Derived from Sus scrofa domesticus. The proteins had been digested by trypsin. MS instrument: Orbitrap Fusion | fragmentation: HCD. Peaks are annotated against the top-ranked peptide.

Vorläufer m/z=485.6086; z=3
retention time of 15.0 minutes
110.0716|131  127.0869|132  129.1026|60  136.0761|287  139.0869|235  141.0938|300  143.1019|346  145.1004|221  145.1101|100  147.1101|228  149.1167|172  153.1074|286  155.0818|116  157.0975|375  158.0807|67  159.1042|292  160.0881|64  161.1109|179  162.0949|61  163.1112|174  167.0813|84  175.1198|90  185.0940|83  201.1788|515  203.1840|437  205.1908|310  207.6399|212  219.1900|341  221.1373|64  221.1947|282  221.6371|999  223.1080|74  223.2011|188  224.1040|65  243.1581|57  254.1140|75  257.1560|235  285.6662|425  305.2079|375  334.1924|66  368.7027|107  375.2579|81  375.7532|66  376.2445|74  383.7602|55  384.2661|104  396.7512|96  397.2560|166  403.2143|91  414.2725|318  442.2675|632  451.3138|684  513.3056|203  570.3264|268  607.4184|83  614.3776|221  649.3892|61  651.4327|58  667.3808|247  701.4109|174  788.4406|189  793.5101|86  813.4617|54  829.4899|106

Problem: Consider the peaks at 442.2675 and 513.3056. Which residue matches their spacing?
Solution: It works out to 71.0381, which fits alanine (A) (residue mass 71.0371).

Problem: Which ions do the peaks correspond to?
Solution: y_1 +K[iTRAQ8plex] 451.3138; y_2 +Y 614.3776; y_3 +S 701.4109; y_4 +S 788.4406; b_1 +[iTRAQ8plex]-H 442.2675; b_1++ 221.6371; b_2 +A 513.3056; b_2++ 257.1560; b_3 +G 570.3264; b_3++ 285.6662; b_4 +P 667.3808; b_4++ 334.1924; b_5-H2O++ 368.7027; a_1 414.2725; immonium H 110.0716; immonium Y 136.0761; whole tag 305.2079

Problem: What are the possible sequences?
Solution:
#1 [iTRAQ8plex]-HAGPSSYK[iTRAQ8plex] (near certain, 99%)

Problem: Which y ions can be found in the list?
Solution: y1, y2, y3 and y4.